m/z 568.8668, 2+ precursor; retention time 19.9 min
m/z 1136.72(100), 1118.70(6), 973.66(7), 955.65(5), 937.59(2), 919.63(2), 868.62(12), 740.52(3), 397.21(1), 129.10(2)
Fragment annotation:
* 397.21 = y3
* 740.52 = b6
* 868.62 = b7
* 937.59 = y7
* 955.65 = b8
* 1136.72 = p
Possible peptides: {"AKKRKKKSY": "99%"}
Chemical formula: C51H93N17O12 | Precursor error: +0.1 ppm | Bonds covered: 4 of 8 | Measured neutral mass: 1135.719 Da

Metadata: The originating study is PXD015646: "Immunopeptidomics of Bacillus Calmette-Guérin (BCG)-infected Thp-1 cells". Sample details: organism: Homo sapiens infected with Mycobacterium bovis BCG; strain: THP-1; material: macrophage-like cells (PMA-differentiated); treatment: infection with BCG-GFP; extract: HLA class I-bound peptides (W6/32 immunoprecipitation); fraction: pooled even HPLC fractions. The experiment did not involve protease digestion of the sample. Instrument for these spectra: Orbitrap Fusion Lumos.